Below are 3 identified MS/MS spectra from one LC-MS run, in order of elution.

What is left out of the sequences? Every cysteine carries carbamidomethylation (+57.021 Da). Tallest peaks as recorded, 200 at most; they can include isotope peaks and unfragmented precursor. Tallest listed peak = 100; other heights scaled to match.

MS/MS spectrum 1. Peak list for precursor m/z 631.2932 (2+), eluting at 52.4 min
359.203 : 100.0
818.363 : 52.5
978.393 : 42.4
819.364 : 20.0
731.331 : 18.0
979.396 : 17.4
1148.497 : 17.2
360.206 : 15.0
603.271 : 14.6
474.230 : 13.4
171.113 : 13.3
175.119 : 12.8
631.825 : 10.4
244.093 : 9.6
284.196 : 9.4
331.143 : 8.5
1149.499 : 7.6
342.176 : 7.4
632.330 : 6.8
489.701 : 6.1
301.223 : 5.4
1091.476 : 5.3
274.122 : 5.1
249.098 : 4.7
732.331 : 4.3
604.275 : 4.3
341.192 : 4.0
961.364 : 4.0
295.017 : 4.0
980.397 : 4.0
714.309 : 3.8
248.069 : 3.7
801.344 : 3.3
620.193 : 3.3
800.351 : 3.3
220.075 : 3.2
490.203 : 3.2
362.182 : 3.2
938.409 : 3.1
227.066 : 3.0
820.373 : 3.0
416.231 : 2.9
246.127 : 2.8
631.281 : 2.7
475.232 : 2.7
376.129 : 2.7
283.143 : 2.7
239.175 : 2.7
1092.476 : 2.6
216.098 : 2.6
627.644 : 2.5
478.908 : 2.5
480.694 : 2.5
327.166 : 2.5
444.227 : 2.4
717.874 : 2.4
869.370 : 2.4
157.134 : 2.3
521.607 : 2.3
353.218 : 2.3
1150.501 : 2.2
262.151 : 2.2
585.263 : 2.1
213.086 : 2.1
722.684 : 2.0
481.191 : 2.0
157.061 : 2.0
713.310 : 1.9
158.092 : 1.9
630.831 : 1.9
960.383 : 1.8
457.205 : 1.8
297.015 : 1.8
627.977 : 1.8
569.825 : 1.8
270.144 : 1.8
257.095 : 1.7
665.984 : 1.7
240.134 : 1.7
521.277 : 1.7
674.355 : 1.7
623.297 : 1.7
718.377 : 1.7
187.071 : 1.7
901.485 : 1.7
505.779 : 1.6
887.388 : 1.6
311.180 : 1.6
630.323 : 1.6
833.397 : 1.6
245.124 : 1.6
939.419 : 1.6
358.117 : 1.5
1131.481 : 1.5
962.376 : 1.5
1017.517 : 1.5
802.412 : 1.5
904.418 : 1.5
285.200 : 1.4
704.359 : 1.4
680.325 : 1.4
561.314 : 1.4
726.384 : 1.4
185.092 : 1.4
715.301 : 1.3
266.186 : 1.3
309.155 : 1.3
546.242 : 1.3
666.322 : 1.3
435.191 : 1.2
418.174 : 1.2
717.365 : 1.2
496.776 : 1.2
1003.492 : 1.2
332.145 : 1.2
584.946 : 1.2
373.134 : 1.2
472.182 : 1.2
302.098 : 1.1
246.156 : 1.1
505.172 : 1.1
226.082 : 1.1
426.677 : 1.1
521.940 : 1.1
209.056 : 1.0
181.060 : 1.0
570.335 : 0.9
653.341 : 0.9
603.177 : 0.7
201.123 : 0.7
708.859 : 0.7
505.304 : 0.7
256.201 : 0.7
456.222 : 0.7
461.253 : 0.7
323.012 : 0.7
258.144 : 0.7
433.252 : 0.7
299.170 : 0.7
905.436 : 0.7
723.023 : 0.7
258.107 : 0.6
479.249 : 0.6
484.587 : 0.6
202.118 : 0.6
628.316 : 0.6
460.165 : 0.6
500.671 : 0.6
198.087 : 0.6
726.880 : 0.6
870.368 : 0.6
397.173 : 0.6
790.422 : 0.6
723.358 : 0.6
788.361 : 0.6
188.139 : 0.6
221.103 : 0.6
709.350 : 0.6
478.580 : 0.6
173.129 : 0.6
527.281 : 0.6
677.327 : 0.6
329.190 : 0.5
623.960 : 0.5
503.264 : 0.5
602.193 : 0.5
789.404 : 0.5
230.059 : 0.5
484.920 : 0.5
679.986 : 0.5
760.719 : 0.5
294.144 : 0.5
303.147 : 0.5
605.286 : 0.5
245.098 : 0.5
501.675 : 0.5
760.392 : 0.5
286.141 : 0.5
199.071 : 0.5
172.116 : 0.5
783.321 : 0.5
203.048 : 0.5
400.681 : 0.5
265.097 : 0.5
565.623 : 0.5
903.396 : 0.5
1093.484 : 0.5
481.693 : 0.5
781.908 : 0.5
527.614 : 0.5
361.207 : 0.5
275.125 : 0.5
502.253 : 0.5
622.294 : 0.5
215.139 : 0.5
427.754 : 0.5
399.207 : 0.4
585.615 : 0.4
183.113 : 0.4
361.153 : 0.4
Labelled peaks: {"175.119": "y_1", "262.151": "y_2", "359.203": "y_3", "474.230": "y_4", "603.271": "y_5", "731.331": "y_6", "818.363": "y_7", "978.393": "y_8", "489.701": "y_8++", "1091.476": "y_9", "546.242": "y_9++", "1148.497": "y_10", "171.113": "b_2", "284.196": "b_3", "444.227": "b_4", "788.361": "b_7", "158.092": "y_1-NH3", "245.124": "y_2-NH3", "341.192": "y_3-H2O", "342.176": "y_3-NH3", "456.222": "y_4-H2O", "457.205": "y_4-NH3", "585.263": "y_5-H2O", "714.309": "y_6-NH3", "800.351": "y_7-H2O", "400.681": "y_7-H2O++", "960.383": "y_8-H2O", "961.364": "y_8-NH3", "480.694": "y_8-H2O++", "1131.481": "y_10-NH3", "266.186": "b_3-H2O", "256.201": "a_3", "416.231": "a_4", "622.294": "p-H2O++", "185.092": "PS internal", "198.087": "SQ-H2O internal", "213.086": "DP internal", "216.098": "SQ internal", "220.075": "CS-CO internal", "230.059": "CS-H2O internal", "246.127": "LC-CO internal", "248.069": "CS internal", "258.107": "QE internal", "274.122": "LC internal", "331.143": "GLC internal", "358.117": "CSQ-H2O internal", "361.153": "LCS internal", "373.134": "QED internal", "376.129": "CSQ internal", "418.174": "GLCS internal", "460.165": "SQED internal", "505.172": "CSQE internal", "172.116": "b_2 iso1", "275.125": "LC internal iso1", "285.200": "b_3 iso1", "332.145": "GLC internal iso1", "360.206": "y_3 iso1", "361.207": "y_3 iso2", "475.232": "y_4 iso1", "490.203": "y_8++ iso1", "604.275": "y_5 iso1", "732.331": "y_6 iso1", "819.364": "y_7 iso1", "820.373": "y_7 iso2", "962.376": "y_8-NH3 iso1", "979.396": "y_8 iso1", "980.397": "y_8 iso2", "1092.476": "y_9 iso1", "1093.484": "y_9 iso2", "1149.499": "y_10 iso1", "1150.501": "y_10 iso2"}
Suggested sequence: LGLCSQEDPSR - 0.99

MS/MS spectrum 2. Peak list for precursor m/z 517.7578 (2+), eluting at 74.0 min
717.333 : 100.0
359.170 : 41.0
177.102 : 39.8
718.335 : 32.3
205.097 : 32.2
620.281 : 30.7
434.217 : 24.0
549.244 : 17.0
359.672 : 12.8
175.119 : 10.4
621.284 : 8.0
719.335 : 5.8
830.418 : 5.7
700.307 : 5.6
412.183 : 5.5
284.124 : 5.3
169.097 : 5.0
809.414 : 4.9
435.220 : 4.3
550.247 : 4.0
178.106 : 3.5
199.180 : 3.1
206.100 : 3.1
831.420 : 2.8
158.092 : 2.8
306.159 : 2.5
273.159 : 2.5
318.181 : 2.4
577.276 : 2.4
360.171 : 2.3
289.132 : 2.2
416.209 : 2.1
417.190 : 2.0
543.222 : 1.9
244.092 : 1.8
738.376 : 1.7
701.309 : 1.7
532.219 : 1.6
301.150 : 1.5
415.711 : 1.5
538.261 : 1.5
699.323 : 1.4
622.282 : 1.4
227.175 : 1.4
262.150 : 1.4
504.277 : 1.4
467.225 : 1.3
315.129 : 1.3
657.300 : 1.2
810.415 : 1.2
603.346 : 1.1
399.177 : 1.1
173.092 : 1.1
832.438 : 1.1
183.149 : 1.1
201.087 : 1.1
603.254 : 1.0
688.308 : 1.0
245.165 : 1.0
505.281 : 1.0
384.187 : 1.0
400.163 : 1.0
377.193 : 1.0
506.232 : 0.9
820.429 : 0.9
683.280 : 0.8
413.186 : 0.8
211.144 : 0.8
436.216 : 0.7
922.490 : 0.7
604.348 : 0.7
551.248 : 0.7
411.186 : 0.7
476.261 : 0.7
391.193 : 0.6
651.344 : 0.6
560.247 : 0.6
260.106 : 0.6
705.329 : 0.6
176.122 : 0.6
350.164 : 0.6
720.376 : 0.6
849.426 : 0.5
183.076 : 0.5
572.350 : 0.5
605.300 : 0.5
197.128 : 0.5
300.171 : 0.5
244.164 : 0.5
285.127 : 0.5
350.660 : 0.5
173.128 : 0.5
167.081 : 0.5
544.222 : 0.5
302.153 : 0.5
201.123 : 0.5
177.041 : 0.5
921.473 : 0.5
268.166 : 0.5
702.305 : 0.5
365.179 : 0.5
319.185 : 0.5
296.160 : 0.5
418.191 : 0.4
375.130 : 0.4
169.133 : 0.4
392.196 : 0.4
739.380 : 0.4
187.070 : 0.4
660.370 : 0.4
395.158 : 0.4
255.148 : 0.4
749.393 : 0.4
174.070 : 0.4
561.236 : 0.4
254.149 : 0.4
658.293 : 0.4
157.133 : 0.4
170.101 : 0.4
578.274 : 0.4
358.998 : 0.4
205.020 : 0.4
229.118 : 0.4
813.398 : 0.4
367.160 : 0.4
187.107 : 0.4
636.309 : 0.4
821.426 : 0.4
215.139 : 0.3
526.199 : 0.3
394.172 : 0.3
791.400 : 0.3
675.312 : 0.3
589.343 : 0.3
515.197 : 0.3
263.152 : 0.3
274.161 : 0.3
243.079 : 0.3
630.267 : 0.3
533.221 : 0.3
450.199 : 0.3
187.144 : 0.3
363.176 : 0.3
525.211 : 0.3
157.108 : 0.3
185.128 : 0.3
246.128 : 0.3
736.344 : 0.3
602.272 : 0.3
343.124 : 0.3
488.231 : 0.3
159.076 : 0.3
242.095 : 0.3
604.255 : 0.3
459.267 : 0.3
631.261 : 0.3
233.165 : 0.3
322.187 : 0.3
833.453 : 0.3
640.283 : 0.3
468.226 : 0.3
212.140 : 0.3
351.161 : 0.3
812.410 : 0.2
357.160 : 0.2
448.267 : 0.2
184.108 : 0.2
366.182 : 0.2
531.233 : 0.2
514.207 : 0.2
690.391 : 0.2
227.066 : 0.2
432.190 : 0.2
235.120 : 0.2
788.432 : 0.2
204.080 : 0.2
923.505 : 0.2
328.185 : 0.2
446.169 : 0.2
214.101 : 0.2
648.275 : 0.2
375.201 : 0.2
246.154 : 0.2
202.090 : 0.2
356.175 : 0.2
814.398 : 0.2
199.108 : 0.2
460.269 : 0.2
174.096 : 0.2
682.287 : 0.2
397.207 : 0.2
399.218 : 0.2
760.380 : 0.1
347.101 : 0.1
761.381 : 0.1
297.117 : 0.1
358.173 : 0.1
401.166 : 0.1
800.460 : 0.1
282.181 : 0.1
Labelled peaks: {"175.119": "y_1", "306.159": "y_2", "434.217": "y_3", "549.244": "y_4", "620.281": "y_5", "717.333": "y_6", "359.170": "y_6++", "830.418": "y_7", "415.711": "y_7++", "205.097": "b_2", "318.181": "b_3", "157.108": "y_1-H2O", "158.092": "y_1-NH3", "289.132": "y_2-NH3", "416.209": "y_3-H2O", "417.190": "y_3-NH3", "531.233": "y_4-H2O", "532.219": "y_4-NH3", "602.272": "y_5-H2O", "603.254": "y_5-NH3", "699.323": "y_6-H2O", "700.307": "y_6-NH3", "350.164": "y_6-H2O++", "350.660": "y_6-NH3++", "812.410": "y_7-H2O", "813.398": "y_7-NH3", "300.171": "b_3-H2O", "177.102": "a_2", "159.076": "AD-CO internal", "169.097": "PA internal", "183.149": "LP-CO internal", "187.070": "AD internal", "211.144": "LP internal", "244.092": "DQ internal", "260.106": "QM internal", "282.181": "LPA internal", "284.124": "PAD internal", "315.129": "ADQ internal", "375.130": "DQM internal", "397.207": "LPAD internal", "412.183": "PADQ internal", "446.169": "ADQM internal", "543.222": "PADQM internal", "170.101": "PA internal iso1", "176.122": "y_1 iso1", "178.106": "a_2 iso1", "206.100": "b_2 iso1", "285.127": "PAD internal iso1", "319.185": "b_3 iso1", "351.161": "y_6-NH3++ iso1", "359.672": "y_6++ iso1", "360.171": "y_6++ iso2", "413.186": "PADQ internal iso1", "418.191": "y_3-NH3 iso1", "435.220": "y_3 iso1", "533.221": "y_4-NH3 iso1", "544.222": "PADQM internal iso1", "550.247": "y_4 iso1", "551.248": "y_4 iso2", "604.255": "y_5-NH3 iso1", "621.284": "y_5 iso1", "622.282": "y_5 iso2", "701.309": "y_6-NH3 iso1", "718.335": "y_6 iso1", "719.335": "y_6 iso2", "814.398": "y_7-NH3 iso1", "831.420": "y_7 iso1"}
Suggested sequence: GFLPADQMR - 0.99
Another precursor seems to contribute: LLASIYAER (2+, m/z 518.30): b_2 227.175, y_3 375.201, y_4 538.261, y_5 651.344, y_6 738.376, y_7 809.414

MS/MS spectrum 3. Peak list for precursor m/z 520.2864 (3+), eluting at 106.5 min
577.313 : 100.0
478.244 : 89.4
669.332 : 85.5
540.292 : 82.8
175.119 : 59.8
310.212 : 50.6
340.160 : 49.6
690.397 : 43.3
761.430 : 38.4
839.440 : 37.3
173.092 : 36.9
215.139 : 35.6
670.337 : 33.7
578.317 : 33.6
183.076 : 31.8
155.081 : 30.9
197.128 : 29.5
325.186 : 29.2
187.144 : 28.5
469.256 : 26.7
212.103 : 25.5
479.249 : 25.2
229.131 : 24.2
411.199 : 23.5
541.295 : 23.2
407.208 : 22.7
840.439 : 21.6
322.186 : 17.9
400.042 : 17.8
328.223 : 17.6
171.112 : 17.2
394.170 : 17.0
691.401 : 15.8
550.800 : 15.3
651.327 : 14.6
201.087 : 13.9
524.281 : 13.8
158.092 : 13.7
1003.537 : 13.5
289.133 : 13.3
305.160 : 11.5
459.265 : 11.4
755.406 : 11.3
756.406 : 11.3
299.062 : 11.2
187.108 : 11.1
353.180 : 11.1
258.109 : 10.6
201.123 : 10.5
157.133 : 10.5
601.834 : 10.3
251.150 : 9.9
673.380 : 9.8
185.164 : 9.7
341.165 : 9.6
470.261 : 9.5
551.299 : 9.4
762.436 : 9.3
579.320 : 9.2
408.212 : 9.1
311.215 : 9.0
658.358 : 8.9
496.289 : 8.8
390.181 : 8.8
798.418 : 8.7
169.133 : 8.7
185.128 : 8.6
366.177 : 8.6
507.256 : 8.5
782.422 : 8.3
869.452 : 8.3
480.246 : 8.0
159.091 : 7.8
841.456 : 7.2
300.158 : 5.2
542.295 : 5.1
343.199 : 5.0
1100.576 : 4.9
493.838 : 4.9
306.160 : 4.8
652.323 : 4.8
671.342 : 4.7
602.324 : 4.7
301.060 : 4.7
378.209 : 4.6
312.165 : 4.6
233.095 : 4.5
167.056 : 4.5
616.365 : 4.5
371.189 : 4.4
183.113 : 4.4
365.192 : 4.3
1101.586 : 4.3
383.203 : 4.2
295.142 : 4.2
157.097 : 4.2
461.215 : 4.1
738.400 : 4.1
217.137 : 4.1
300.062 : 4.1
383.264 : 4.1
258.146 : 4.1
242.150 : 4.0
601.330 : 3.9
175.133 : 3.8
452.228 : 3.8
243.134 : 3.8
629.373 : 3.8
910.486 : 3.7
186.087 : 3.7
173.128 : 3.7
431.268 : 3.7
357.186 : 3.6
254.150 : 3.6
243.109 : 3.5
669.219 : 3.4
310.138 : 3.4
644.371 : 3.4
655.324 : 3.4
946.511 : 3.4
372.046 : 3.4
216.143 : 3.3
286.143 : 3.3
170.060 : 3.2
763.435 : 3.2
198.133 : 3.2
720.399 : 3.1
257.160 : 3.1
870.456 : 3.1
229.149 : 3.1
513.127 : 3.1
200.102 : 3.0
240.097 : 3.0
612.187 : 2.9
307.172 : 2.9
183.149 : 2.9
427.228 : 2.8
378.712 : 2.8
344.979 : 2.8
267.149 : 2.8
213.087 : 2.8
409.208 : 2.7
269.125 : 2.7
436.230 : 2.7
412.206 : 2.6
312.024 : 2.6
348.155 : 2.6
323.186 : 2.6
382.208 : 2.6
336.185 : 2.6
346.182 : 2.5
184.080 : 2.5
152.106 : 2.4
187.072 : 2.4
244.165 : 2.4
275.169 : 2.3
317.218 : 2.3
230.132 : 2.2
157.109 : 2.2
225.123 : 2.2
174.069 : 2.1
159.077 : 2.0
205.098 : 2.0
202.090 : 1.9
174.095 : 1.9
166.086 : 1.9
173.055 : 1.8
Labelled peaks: {"175.119": "y_1", "407.208": "y_3", "478.244": "y_4", "577.313": "y_5", "690.397": "y_6", "761.430": "y_7", "946.511": "y_9", "1003.537": "y_10", "1100.576": "y_11", "550.800": "y_11++", "215.139": "b_2", "328.223": "b_3", "459.265": "b_4", "798.418": "b_8", "869.452": "b_9", "157.109": "y_1-H2O", "158.092": "y_1-NH3", "289.133": "y_2-NH3", "390.181": "y_3-NH3", "461.215": "y_4-NH3", "197.128": "b_2-H2O", "310.212": "b_3-H2O", "187.144": "a_2", "431.268": "a_4", "841.456": "a_9", "212.103": "PGG internal", "243.109": "GGQ internal", "340.160": "PGGQ internal", "346.182": "TLM internal", "411.199": "PGGQA internal", "524.281": "PGGQAL internal", "198.133": "b_2-H2O iso1", "216.143": "b_2 iso1", "311.215": "b_3-H2O iso1", "341.165": "PGGQ internal iso1", "408.212": "y_3 iso1", "412.206": "PGGQA internal iso1", "479.249": "y_4 iso1", "551.299": "y_11++ iso1", "578.317": "y_5 iso1", "579.320": "y_5 iso2", "691.401": "y_6 iso1", "762.436": "y_7 iso1", "763.435": "y_7 iso2", "870.456": "b_9 iso1", "1101.586": "y_11 iso1"}
Suggested sequence: ITLMPGGQALVATMR - 0.99
Another precursor seems to contribute: EAGLEAFFR (2+, m/z 520.26): b_2 201.087, b_3 258.109, y_2 322.186, y_3 469.256, y_4 540.292, y_5 669.332, y_6 782.422, y_7 839.440

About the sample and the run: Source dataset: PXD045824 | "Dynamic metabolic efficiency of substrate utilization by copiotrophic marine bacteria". Species listed for the study: Alteromonas macleodii and Ruegeria pomeroyi DSS-3. Protein extracts, tryptic digest; trap and C18 Reprosil-Gold nanoLC column, 190 min formic acid/acetonitrile gradient; Orbitrap Fusion, orbitrap MS1 at 240000 resolution, data-dependent ion-trap MS/MS, label-free. Conditions of this sample: strain: DSS-3; material: cells; medium: acetate. Proteins were subjected to digestion with trypsin. Note that the instrument was Orbitrap Fusion.